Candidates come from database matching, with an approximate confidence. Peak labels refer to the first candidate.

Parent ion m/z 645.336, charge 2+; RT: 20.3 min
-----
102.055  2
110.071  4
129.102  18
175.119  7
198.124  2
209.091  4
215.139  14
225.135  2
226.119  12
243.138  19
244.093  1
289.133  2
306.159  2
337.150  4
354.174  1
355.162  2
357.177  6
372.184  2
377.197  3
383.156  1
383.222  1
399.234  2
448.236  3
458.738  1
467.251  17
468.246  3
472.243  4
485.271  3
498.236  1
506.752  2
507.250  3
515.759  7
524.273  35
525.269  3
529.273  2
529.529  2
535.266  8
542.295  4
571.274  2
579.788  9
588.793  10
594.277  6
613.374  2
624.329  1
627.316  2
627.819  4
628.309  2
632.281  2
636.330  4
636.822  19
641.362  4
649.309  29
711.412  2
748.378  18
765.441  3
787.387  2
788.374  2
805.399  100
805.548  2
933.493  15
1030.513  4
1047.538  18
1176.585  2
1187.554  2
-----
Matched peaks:
- y1+, 175.119
- y2+, 306.159
- y3+, 377.197
- y4+, 448.236
- y5+, 535.266
- y6+, 649.309
- y7+, 748.378
- y8+, 805.399
- y9+, 933.493
- y9++, 467.251
- y10+, 1047.538
- y10++, 524.273
- y11+, 1176.585
- y11++, 588.793
- b3+, 357.177
- b4+, 485.271
- b5+, 542.295
- b6+, 641.362
- y2-NH3+, 289.133
- y6-NH3+, 632.281
- y8-H2O+, 787.387
- y8-NH3+, 788.374
- y9-NH3++, 458.738
- y10-NH3+, 1030.513
- y10-NH3++, 515.759
- y11-H2O++, 579.788
- b4-NH3+, 468.246
- b5-NH3+, 525.269
- a2+, 215.139
- prec-H2O++, 636.330
- prec-NH3++, 636.822
- EN internal, 244.093
- NKGV internal, 399.234
- imm(E), 102.055
Assignment: LENKGVNSAAMR [0.99]
Backbone bonds with an ion: 11 of 11; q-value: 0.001; Termini: one end was not made by the enzyme; Order not shown by the fragments: none

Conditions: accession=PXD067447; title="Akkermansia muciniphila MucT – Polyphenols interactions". The sample comes from Akkermansia muciniphila ATCC BAA-835. The sample: strain: MucT (ATCC BAA-835); material: cells; medium: basal medium; treatment: vehicle control; time: 12 h. Digestion was done with trypsin. Instrument: Orbitrap Exploris 480; fragmentation: HCD.